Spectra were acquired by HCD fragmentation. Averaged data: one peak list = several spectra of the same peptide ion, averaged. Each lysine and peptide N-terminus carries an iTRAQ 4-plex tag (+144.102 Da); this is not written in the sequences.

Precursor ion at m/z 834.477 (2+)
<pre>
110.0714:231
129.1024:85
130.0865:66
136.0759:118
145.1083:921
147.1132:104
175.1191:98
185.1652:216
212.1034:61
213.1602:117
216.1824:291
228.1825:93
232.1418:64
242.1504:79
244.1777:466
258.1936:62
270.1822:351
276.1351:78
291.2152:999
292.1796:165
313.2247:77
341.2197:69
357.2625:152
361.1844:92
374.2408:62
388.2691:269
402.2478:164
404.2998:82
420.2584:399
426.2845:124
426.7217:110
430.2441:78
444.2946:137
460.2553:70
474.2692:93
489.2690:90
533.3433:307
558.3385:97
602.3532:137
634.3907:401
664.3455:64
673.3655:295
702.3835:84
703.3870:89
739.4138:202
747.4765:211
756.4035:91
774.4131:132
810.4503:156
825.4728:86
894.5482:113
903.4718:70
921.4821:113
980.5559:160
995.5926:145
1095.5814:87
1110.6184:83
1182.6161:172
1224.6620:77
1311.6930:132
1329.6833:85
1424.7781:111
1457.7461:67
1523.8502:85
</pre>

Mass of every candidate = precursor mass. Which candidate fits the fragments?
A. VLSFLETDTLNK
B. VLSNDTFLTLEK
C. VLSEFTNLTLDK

The answer is VLSNDTFLTLEK, option B. Matching the b and y ions to the spectrum gives 7 for A, 18 for B and 8 for C.

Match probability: 99%
Marked peaks: 291.2152 (y1), 420.2584 (y2), 533.3433 (y3), 634.3907 (y4), 747.4765 (y5), 894.5482 (y6), 995.5926 (y7), 1110.6184 (y8), 1224.6620 (y9), 1311.6930 (y10), 1424.7781 (y11), 244.1777 (b1), 357.2625 (b2), 444.2946 (b3), 558.3385 (b4), 673.3655 (b5), 774.4131 (b6), 921.4821 (b7), 402.2478 (y2-H2O), 426.2845 (b3-H2O), 756.4035 (b6-H2O), 903.4718 (b7-H2O), 216.1824 (a1), 825.4728 (prec-H2O 2+), 145.1083 (intact tag)